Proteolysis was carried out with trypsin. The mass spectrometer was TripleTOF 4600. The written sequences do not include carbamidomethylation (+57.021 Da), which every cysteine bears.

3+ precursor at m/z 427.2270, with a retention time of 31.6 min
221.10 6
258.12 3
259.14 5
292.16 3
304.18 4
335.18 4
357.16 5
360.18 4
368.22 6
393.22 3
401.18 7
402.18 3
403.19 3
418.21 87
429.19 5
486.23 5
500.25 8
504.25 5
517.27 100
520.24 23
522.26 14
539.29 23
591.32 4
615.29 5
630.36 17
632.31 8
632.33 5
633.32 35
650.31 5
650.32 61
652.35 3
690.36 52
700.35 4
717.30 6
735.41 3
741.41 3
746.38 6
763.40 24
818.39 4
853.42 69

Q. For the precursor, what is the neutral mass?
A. Multiplying (m/z − 1.00728) by 3 gives a neutral mass of 1278.659 Da.

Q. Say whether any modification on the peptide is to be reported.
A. None to report.

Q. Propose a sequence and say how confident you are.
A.
1) KYTEQIVNER [very high, 99%]

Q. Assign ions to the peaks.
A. y4^2+ 259.14, b2 292.16, b3 393.22, y3-NH3 401.18, y3 418.21, y4-NH3 500.25, b4-H2O 504.25, y4 517.27, b4 522.26, y5 630.36, b5-H2O 632.31, b5 650.31, a6 735.41, b6-NH3 746.38, b6 763.40

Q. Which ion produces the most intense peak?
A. That peak, m/z 517.27, is y4: the last 4 residues (VNER), charge 1+.

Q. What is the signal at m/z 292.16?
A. The ion b2 accounts for m/z 292.16: the first 2 residues (KY), charge 1+.